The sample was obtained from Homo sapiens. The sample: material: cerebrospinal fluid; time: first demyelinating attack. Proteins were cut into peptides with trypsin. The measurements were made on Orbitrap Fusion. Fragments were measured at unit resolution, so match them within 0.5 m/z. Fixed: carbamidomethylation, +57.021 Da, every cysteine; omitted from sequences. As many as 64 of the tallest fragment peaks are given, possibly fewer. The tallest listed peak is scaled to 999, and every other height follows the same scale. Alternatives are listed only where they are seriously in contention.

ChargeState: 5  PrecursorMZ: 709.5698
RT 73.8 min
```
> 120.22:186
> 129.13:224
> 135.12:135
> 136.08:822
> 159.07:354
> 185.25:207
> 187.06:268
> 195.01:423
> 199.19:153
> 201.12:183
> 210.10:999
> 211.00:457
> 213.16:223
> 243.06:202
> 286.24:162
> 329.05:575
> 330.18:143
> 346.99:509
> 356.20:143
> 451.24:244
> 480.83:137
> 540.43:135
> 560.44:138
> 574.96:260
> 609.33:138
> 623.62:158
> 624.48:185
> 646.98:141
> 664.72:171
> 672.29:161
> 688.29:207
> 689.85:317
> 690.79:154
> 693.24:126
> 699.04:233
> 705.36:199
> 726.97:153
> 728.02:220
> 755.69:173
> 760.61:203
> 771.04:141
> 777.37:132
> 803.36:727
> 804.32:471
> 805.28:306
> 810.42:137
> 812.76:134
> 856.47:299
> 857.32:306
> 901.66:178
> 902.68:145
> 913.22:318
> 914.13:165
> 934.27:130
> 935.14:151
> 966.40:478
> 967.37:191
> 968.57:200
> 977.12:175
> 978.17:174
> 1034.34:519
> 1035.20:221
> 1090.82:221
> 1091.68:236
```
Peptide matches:
1) QQARM(+15.99)TASAASELILSKEQLYEM(+15.99)FQNILGIK - 50%
Annotation: imm(Y) at 136.08; b7 at 803.36; b18 2+ at 966.40; b7 iso1 at 804.32; y3 2+ at 159.07; y1-H2O or b2 2+ at 129.13; imm(F) at 120.22; b11 2+ at 560.44; y9 2+ at 540.43